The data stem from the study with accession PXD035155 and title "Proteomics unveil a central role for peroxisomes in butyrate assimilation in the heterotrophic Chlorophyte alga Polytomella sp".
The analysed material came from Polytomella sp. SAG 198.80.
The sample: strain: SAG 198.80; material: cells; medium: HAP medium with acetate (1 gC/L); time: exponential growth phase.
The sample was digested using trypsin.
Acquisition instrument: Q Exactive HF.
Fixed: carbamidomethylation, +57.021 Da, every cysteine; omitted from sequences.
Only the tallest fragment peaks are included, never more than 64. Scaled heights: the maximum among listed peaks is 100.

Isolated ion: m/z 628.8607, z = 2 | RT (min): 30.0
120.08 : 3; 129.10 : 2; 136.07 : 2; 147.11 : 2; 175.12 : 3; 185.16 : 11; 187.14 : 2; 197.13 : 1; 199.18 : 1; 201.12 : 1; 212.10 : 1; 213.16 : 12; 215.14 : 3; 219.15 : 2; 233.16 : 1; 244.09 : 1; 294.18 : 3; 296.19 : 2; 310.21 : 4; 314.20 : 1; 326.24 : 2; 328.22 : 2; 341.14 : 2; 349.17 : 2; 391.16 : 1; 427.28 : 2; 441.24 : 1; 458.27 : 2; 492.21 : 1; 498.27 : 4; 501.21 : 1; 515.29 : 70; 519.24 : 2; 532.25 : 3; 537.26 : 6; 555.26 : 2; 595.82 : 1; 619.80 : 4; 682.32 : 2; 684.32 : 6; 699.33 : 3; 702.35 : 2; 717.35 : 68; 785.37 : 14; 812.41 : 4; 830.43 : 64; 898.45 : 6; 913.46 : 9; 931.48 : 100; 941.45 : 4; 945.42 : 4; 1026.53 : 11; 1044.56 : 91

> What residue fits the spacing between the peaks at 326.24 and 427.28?
Taking the difference yields 101.04, in agreement with threonine (T), residue mass 101.05.

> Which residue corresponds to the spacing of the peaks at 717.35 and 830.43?
For a gap of 113.08, the match is leucine or isoleucine (L/I), with residue mass 113.08.

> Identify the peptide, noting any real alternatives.
VLLTLSDGPSVR 99%

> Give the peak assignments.
175.12 [y(1)]; 458.27 [y(4)]; 515.29 [y(5)]; 717.35 [y(7)]; 830.43 [y(8)]; 931.48 [y(9)]; 1044.56 [y(10)]; 213.16 [b(2)]; 326.24 [b(3)]; 427.28 [b(4)]; 441.24 [y(4)-NH3]; 498.27 [y(5)-NH3]; 699.33 [y(7)-H2O]; 812.41 [y(8)-H2O]; 913.46 [y(9)-H2O]; 185.16 [a(2)]; 187.14 [internal-LT-CO]; 197.13 [internal-LT-H2O]; 201.12 [internal-LS]; 215.14 [internal-LT]; 310.21 [internal-LLT-H2O]; 328.22 [internal-LLT]

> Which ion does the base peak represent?
m/z: 931.48 | Ion: y(9) | Description: the last 9 residues (TLSDGPSVR), charge 1+